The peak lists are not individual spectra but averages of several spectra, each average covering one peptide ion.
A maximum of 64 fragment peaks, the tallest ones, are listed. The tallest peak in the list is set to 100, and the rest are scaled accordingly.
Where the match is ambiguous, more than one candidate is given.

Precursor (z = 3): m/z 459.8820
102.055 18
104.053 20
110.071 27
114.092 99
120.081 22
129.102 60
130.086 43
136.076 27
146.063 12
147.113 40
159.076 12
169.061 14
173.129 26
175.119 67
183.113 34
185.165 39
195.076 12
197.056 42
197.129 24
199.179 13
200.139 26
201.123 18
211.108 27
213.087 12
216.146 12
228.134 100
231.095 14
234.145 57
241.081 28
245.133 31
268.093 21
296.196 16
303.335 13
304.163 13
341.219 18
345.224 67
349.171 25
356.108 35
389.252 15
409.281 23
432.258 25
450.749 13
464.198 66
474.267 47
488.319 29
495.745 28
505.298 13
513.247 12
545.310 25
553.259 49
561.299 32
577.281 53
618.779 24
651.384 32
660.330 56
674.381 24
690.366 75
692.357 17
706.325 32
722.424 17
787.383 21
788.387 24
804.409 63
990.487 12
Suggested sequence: [+42.0106]-VMDSNDLEKER (confident, 99%)
Chemical formula: C55H92N16O23S
Bonds covered: 8 of 10
Protein: Large ribosomal subunit assembly factor BipA (bipA, P0DTT0)
Residues: 42-52
Protein's organism: Escherichia coli
Order not shown by the fragments: S4-D6
Peak labels:
m/z 175.119: y1
m/z 304.163: y2
m/z 432.258: y3
m/z 561.299: y4
m/z 674.381: y5
m/z 990.487: y8
m/z 495.745: y8²⁺
m/z 553.259: y9²⁺
m/z 618.779: y10²⁺
m/z 114.092: a1
m/z 245.133: a2
m/z 102.055: imm(E)
m/z 104.053: imm(M)

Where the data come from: Source species: Escherichia coli. Note that fragmentation was by HCD.